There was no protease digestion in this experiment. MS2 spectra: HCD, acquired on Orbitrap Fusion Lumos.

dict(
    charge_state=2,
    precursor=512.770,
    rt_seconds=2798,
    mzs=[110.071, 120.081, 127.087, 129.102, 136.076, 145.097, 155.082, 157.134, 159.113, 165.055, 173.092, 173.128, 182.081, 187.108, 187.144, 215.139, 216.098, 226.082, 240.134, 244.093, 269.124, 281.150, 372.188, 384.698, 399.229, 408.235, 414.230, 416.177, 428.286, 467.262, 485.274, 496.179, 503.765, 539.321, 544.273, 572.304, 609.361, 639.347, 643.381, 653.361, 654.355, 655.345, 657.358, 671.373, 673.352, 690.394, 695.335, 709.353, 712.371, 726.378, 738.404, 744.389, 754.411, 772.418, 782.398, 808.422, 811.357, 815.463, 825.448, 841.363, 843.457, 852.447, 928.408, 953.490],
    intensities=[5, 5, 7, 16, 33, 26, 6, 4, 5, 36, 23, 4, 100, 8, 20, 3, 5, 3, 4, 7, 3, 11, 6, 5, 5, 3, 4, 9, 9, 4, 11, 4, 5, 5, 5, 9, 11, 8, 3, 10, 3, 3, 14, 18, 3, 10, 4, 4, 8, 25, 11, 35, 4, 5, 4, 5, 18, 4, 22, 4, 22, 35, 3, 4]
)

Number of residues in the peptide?
It has 9 residues.

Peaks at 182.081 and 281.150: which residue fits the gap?
The interval measures 99.069 and matches valine (V), residue mass 99.068.

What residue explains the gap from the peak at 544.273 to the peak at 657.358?
They sit 113.085 apart, and that matches leucine or isoleucine (L/I) (residue mass 113.084).

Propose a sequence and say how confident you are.
1. ATNEKLSVY, confident

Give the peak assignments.
136.076 is imm. Y | 145.097 is a2 | 155.082 is b2-H2O | 159.113 is int. SV-CO | 173.092 is b2 | 182.081 is y1 | 187.108 is int. SV | 216.098 is int. TN | 226.082 is int. NE-H2O | 244.093 is int. NE | 269.124 is b3-H2O | 281.150 is y2 | 372.188 is int. NEK | 416.177 is b4 | 428.286 is int. KLSV | 485.274 is int. NEKL | 503.765 is precursor-H2O++ | 544.273 is b5 | 609.361 is y5 | 639.347 is b6-H2O | 657.358 is b6 | 726.378 is b7-H2O | 738.404 is y6 | 744.389 is b7 | 815.463 is a8 | 825.448 is b8-H2O | 843.457 is b8 | 852.447 is y7 | 953.490 is y8